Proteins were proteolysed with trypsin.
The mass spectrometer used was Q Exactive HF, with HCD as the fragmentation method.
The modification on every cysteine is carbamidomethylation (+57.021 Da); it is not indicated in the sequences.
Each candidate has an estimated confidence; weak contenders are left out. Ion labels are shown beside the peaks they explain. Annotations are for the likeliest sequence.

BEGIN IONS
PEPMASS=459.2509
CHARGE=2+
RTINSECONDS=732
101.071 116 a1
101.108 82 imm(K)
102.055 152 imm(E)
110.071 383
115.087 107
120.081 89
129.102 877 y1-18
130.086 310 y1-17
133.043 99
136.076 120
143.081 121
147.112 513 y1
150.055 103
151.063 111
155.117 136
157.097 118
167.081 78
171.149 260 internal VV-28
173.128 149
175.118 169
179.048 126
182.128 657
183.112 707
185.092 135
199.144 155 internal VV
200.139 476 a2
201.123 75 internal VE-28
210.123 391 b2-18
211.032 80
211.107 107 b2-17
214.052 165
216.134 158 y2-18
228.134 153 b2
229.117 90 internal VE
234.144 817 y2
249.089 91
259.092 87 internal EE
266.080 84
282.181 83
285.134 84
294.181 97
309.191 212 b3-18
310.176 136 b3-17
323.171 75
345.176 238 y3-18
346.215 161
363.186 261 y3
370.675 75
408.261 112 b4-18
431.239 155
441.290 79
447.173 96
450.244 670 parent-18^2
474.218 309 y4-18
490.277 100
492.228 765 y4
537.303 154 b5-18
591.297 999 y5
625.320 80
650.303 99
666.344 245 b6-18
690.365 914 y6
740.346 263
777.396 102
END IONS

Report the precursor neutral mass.
From (m/z − 1.00728) × 2 we get 916.487 Da.

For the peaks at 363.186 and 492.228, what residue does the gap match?
The spacing of 129.042 matches glutamate (E), whose residue mass is 129.043.

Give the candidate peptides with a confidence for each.
* QVVVEESK	confident, 99%